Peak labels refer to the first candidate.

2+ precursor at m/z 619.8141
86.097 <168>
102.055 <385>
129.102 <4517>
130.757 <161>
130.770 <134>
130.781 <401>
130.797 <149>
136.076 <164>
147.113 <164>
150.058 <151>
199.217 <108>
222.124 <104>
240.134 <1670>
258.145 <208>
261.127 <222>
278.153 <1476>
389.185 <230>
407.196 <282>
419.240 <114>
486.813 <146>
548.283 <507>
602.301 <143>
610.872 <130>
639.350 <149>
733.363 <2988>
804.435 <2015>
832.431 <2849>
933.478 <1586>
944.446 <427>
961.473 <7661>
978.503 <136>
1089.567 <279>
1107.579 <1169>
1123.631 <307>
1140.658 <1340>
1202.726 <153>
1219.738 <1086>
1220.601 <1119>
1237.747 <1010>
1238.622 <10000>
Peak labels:
y1 +M: 150.06
y2 +K: 278.15
y3 +E: 407.20
b3 +RVY: 419.24
b4 +E: 548.28
b6 +AN: 733.36
b7 +V: 832.43
b8 +E: 961.47
b9 +K: 1089.57
y2-NH3: 261.13
y3-H2O: 389.19
b8-NH3: 944.45
a7: 804.44
a8: 933.48
prec: 1238.62
imm E: 102.06
imm Y: 136.08
Peptide: RVYEANVEKM
Confidence in the match: confident
PTMs: none | Formula: C53H87N15O17S | Precursor mass error: +0.9 ppm | Bonds covered: 6 of 9 | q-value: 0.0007 | Neutral mass: 1237.614 Da

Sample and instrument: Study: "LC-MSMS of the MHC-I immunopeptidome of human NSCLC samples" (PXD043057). The material is from Homo sapiens. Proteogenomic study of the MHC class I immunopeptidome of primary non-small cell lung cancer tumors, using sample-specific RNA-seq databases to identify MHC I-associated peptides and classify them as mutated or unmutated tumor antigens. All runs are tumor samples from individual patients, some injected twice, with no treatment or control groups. Recorded for this sample: material: lung tumor tissue; clinical group: non-small cell lung carcinoma; extract: MHC class I immunoprecipitation (W6/32), eluted peptides. Enzyme: none (no digestion step). The instrument was orbitrap.